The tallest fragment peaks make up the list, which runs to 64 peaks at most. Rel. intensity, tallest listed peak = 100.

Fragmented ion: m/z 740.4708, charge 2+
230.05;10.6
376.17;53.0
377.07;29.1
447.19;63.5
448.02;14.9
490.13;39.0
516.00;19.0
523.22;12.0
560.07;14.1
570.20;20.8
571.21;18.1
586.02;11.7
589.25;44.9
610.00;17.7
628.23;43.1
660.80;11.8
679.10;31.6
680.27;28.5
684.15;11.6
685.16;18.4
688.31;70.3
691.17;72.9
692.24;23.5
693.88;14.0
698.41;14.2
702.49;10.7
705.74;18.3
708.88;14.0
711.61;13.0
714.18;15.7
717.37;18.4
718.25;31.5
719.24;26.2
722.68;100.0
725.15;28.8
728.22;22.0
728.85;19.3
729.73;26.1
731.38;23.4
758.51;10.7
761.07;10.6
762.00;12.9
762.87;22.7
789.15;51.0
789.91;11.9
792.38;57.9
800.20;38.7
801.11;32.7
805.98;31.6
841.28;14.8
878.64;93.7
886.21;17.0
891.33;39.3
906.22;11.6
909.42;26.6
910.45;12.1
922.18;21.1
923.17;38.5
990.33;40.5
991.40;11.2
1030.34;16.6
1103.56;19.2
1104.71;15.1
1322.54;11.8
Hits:
1. (tmt)-FIVVTPAFK(tmt)	very strong, 99%
Modified residues: a TMT 6/10/11-plex tag on the N-terminus and a TMT 6/10/11-plex tag on K9; Calculated monoisotopic mass: 1478.9267 Da; Precursor error: +0.3 ppm; Organism: Mus musculus; Measured neutral mass: 1478.927 Da
Fragment matches:
230.05;10.6 = unassigned
376.17;53.0 = y1
377.07;29.1 = unassigned
447.19;63.5 = unassigned
448.02;14.9 = unassigned
490.13;39.0 = b2
516.00;19.0 = unassigned
523.22;12.0 = y2
560.07;14.1 = unassigned
570.20;20.8 = unassigned
571.21;18.1 = unassigned
586.02;11.7 = unassigned
589.25;44.9 = b3
610.00;17.7 = unassigned
628.23;43.1 = unassigned
660.80;11.8 = unassigned
679.10;31.6 = unassigned
680.27;28.5 = unassigned
684.15;11.6 = unassigned
685.16;18.4 = unassigned
688.31;70.3 = b4
691.17;72.9 = y4
692.24;23.5 = y4 M+1
693.88;14.0 = unassigned
698.41;14.2 = unassigned
702.49;10.7 = unassigned
705.74;18.3 = unassigned
708.88;14.0 = unassigned
711.61;13.0 = unassigned
714.18;15.7 = unassigned
717.37;18.4 = unassigned
718.25;31.5 = unassigned
719.24;26.2 = unassigned
722.68;100.0 = unassigned
725.15;28.8 = unassigned
728.22;22.0 = unassigned
728.85;19.3 = unassigned
729.73;26.1 = unassigned
731.38;23.4 = parent-H2O 2+
758.51;10.7 = unassigned
761.07;10.6 = unassigned
762.00;12.9 = unassigned
762.87;22.7 = unassigned
789.15;51.0 = b5
789.91;11.9 = unassigned
792.38;57.9 = y5
800.20;38.7 = unassigned
801.11;32.7 = unassigned
805.98;31.6 = unassigned
841.28;14.8 = unassigned
878.64;93.7 = unassigned
886.21;17.0 = b6
891.33;39.3 = y6
906.22;11.6 = unassigned
909.42;26.6 = unassigned
910.45;12.1 = unassigned
922.18;21.1 = unassigned
923.17;38.5 = unassigned
990.33;40.5 = y7
991.40;11.2 = y7 M+1
1030.34;16.6 = unassigned
1103.56;19.2 = y8
1104.71;15.1 = y8 M+1
1322.54;11.8 = unassigned

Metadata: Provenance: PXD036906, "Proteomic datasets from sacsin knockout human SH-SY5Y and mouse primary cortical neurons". Material from Mus musculus was analysed. Enzyme used for proteolysis: trypsin. Fragmentation was done with CID. MS2 resolution: low (0.5 m/z tolerance).